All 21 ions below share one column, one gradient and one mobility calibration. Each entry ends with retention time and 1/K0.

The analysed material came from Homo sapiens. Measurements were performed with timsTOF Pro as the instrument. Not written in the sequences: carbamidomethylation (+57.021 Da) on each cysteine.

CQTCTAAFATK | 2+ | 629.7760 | 26.0 min | 0.935
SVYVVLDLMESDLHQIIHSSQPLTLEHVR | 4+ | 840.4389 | 104.6 min | 1.064
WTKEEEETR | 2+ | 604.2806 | 12.6 min | 0.906
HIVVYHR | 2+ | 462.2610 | 8.2 min | 0.817
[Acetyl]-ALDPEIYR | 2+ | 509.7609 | 39.3 min | 0.862
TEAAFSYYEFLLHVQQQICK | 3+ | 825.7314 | 95.3 min | 1.027
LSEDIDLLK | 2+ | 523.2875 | 57.8 min | 0.873
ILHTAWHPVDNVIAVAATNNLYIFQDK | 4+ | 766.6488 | 88.0 min | 0.907
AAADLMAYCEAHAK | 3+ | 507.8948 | 38.6 min | 0.835
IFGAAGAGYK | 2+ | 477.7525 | 35.3 min | 0.811
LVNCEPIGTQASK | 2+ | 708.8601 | 32.6 min | 0.967
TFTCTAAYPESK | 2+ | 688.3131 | 34.5 min | 0.997
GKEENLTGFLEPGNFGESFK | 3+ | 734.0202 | 75.2 min | 0.910
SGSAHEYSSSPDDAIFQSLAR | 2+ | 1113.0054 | 60.1 min | 1.220
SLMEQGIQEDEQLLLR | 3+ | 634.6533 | 82.4 min | 0.902
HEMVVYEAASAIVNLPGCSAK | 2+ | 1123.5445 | 76.3 min | 1.264
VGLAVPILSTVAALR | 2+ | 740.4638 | 99.4 min | 1.022
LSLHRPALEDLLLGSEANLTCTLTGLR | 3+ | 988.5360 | 98.9 min | 1.064
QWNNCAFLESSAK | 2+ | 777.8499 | 50.5 min | 1.041
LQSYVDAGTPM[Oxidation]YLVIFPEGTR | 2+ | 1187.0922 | 85.8 min | 1.275
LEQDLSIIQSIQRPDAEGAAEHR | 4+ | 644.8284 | 59.6 min | 0.922